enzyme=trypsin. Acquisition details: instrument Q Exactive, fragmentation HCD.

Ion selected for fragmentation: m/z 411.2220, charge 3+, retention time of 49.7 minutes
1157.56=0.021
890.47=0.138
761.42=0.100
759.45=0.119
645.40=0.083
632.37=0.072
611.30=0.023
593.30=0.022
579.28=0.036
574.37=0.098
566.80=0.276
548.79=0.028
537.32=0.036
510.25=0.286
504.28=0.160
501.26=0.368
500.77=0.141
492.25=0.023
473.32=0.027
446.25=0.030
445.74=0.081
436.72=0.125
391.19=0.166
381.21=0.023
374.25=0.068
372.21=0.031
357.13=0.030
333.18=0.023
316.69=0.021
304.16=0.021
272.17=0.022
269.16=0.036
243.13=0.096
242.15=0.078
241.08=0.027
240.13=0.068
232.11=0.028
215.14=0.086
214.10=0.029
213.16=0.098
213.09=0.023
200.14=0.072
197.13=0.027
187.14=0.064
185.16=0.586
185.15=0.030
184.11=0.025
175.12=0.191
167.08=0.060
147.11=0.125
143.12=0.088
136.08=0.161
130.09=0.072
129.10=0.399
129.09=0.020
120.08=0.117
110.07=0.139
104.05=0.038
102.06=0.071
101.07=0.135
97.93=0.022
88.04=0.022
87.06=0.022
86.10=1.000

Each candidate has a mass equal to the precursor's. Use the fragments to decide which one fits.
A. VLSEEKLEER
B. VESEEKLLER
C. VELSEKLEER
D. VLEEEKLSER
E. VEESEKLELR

D, namely VLEEEKLSER.

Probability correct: 99%
Explained peaks: 175.12: y1, 304.16: y2, 391.19: y3, 504.28: y4, 632.37: y5, 316.69: y5²⁺, 761.42: y6, 381.21: y6²⁺, 890.47: y7, 445.74: y7²⁺, 510.25: y8²⁺, 566.80: y9²⁺, 213.16: b2, 372.21: y6-H2O²⁺, 436.72: y7-H2O²⁺, 501.26: y8-H2O²⁺, 185.16: a2, 215.14: int. LE-CO, 243.13: int. LE, 86.10: imm. L/I, 102.06: imm. E